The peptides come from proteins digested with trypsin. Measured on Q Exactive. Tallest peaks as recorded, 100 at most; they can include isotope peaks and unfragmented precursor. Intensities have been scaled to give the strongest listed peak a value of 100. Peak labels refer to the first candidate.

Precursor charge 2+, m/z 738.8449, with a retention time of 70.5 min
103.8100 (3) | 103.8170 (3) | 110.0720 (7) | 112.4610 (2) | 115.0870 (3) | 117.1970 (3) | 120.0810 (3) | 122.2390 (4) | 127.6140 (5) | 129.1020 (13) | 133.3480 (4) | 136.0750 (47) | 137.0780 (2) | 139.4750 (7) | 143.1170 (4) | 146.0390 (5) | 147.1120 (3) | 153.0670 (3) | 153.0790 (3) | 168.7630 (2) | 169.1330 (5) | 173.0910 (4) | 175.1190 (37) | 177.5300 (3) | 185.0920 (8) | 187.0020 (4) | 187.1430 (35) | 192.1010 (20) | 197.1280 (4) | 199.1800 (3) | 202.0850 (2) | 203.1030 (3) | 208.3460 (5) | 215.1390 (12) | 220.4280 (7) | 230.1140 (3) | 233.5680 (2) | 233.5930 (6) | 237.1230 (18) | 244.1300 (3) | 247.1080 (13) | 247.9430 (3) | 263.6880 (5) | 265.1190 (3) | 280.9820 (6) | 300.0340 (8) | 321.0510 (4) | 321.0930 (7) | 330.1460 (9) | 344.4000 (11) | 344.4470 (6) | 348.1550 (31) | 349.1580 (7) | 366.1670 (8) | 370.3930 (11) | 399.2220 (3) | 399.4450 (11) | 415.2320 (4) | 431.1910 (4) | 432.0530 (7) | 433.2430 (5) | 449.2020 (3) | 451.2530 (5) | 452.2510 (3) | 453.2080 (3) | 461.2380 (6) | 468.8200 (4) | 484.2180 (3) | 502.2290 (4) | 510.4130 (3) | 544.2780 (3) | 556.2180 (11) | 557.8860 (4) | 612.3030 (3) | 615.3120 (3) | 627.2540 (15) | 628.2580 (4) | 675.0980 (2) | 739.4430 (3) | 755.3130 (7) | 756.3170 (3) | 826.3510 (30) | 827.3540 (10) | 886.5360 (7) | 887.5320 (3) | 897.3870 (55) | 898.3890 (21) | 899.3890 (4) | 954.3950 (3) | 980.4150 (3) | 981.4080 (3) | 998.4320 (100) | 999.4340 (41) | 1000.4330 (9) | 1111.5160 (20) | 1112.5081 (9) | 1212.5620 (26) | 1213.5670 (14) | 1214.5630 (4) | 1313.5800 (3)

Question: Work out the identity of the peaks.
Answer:
175.1190  y1
453.2080  y3
556.2180  y4
627.2540  y5
755.3130  y6
826.3510  y7
897.3870  y8
449.2020  y8++
998.4320  y9
1111.5160  y10
1212.5620  y11
265.1190  b2
366.1670  b3
980.4150  y9-H2O
247.1080  b2-H2O
348.1550  b3-H2O
461.2380  b4-H2O
237.1230  a2
173.0910  int(TA)
185.0920  int(TT-H2O)
187.1430  int(TI-CO)
197.1280  int(TI-H2O)
203.1030  int(TT)
215.1390  int(TI)
244.1300  int(TAA)
136.0750  Y immonium
137.0780  Y immonium iso1
349.1580  b3-H2O iso1
628.2580  y5 iso1
756.3170  y6 iso1
827.3540  y7 iso1
898.3890  y8 iso1
899.3890  y8 iso2
999.4340  y9 iso1
1000.4330  y9 iso2
1213.5670  y11 iso1
1214.5630  y11 iso2

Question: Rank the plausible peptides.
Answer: YTTITAAQACYDR
Match probability: 0.99
Lower-ranked matches: none in contention